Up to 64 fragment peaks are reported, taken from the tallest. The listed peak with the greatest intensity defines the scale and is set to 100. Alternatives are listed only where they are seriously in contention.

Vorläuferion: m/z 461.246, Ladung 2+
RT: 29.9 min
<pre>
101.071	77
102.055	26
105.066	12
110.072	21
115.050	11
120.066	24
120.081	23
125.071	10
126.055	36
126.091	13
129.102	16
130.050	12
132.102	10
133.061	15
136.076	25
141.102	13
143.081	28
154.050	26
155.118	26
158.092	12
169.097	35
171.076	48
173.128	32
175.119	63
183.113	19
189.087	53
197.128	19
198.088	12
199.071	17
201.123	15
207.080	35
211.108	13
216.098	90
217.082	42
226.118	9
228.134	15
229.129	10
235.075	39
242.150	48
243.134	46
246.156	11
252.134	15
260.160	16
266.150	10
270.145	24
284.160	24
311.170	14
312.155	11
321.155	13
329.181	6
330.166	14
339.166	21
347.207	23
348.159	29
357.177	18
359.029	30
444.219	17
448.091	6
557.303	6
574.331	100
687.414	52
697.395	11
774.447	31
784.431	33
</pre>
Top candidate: M(ox)SLLNTAR
Est. probability: 0.99
Alternatives: n/a
Modified residues: oxidation on M1; Elemental formula: C37H68N12O13S; Intensity explained: 32%; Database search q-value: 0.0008; Observed mass: 920.477 Da
Annotated peaks: [(158.09, "y1-NH3"), (171.08, "b2-CH4SO"), (175.12, "y1"), (207.08, "a2"), (229.13, "y2-NH3"), (235.08, "b2"), (246.16, "y2"), (284.16, "b3-CH4SO"), (311.17, "internal LNT-H2O"), (329.18, "internal LNT"), (347.21, "y3"), (348.16, "b3"), (444.22, "y4-NH3"), (557.30, "y5-NH3"), (574.33, "y5"), (687.41, "y6"), (774.45, "y7")]

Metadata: Sample origin: Synechococcus elongatus PCC 7942 = FACHB-805. The sample: strain: PCC 7942; material: isolated thylakoid membranes; genotype: wild type; medium: BG11; treatment: growth light (40 µmol photons m-2 s-1); time: 14 days. Digestion was done with trypsin. Mass spectrometer: Q Exactive.